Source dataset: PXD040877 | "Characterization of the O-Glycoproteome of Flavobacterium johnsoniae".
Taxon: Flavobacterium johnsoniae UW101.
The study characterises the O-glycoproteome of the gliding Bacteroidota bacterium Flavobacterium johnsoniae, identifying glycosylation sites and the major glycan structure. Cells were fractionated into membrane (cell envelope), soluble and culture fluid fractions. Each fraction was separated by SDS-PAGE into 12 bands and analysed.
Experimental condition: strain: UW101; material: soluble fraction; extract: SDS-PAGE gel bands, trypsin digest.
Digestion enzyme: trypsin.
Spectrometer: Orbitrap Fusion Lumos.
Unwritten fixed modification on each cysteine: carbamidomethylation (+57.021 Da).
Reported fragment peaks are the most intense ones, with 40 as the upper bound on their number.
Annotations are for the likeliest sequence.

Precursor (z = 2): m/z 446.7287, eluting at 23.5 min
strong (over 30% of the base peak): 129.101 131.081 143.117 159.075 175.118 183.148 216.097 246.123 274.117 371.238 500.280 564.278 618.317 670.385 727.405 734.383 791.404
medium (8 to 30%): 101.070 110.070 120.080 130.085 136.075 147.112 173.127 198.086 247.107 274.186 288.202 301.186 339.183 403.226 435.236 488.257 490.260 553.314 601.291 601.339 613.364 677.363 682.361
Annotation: 175.118 y_1 | 288.202 y_2 | 435.236 y_3 | 564.278 y_4 | 677.363 y_5 | 339.183 y_5^2 | 734.383 y_6 | 791.404 y_7 | 159.075 b_2 | 216.097 b_3 | 371.238 y_3-64 | 500.280 y_4-64 | 613.364 y_5-64 | 670.385 y_6-64 | 727.405 y_7-64 | 198.086 b_3-18 | 131.081 a_2
Sequence: TGGIEM(+15.99)IR
Reliability: high, 99%
Close rivals: n/a
PTMs: oxidation on M6
Molecular formula: C36H65N11O13S
Calculated mass: 891.4484 Da
Error: -6.2 ppm
Matched intensity: 60%
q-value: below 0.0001
Observed mass: 891.443 Da
Residues the ladder does not order: none